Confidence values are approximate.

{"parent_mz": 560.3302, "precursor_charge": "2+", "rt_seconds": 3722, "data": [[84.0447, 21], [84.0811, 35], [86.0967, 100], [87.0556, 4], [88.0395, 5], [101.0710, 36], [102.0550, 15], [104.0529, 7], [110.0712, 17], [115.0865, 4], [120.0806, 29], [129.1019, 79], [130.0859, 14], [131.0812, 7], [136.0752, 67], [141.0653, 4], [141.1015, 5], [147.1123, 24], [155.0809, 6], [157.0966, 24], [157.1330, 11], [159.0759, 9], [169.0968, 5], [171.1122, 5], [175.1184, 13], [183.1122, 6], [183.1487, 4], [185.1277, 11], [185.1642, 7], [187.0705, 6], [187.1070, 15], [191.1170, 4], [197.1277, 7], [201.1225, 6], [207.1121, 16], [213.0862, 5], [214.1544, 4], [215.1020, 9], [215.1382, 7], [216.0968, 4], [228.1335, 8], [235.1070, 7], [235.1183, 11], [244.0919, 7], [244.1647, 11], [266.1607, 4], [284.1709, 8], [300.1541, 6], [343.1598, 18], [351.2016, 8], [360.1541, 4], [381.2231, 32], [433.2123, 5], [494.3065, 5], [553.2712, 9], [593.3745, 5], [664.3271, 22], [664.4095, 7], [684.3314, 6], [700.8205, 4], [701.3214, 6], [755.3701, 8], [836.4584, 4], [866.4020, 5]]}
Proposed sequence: GVADLAVIPHK
Assignment confidence: almost certain
Mods: none | Chemical formula: C51H86N14O14 | Calculated mass: 1118.6448 Da | Backbone bonds with an ion: 9 of 10 | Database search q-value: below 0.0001 | Species: Sparus aurata | Observed mass: 1118.646 Da | Order not fixed by the main ion series: G1-V2
Annotated peaks: 86.0967 (imm L/I) | 129.1019 (a2) | 84.0811 (imm K-NH3) | 381.2231 (y3) | 147.1123 (y1) | 157.0966 (b2) | 343.1598 (b4) | 110.0712 (imm H) | 130.0859 (y1-NH3) | 284.1709 (y2) | 228.1335 (b3) | 664.4095 (y6) | 300.1541 (ADL internal) | 88.0395 (imm D) | 593.3745 (y5) | 494.3065 (y4) | 266.1607 (y2-H2O)

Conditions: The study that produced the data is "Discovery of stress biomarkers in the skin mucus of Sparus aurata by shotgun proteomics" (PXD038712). Sample origin: Sparus aurata. Sample details: material: skin mucus; treatment: hypoxia. Protease for the digest: trypsin. Instrument: Q Exactive.